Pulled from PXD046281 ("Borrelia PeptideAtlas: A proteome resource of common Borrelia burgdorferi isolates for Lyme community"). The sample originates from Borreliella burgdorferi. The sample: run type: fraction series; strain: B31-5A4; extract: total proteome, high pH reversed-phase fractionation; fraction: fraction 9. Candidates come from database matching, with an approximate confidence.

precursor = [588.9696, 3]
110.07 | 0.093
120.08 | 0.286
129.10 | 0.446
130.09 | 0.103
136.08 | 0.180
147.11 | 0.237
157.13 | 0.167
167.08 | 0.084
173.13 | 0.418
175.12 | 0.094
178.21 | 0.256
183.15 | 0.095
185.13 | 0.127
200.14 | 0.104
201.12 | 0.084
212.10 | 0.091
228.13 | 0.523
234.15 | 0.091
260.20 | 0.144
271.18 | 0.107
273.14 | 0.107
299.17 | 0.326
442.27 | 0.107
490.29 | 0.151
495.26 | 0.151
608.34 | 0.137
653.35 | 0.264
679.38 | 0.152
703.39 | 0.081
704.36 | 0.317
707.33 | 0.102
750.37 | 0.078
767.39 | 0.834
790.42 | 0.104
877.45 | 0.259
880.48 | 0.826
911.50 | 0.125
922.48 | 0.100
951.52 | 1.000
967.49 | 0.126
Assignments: y1+ +K 147.11 | y2+ +S 234.15 | y4+ +NF 495.26 | y5+ +L 608.34 | y6+ +A 679.38 | b2+ +KA 200.14 | b4+ +EI 442.27 | b6+ +FN[Deamidated] 704.36 | y1-H2O+ 129.10 | y1-NH3+ 130.09 | immonium F 120.08
Suggested sequence: KAEIFN[Deamidated]PNGNALNFSK
Probability: 45%
Lower-ranked matches: KAEIFNPN[Deamidated]GNALNFSK (45%); KAEIFNPNGN[Deamidated]ALNFSK (5%)
Positional isomers that this scan does not fully resolve.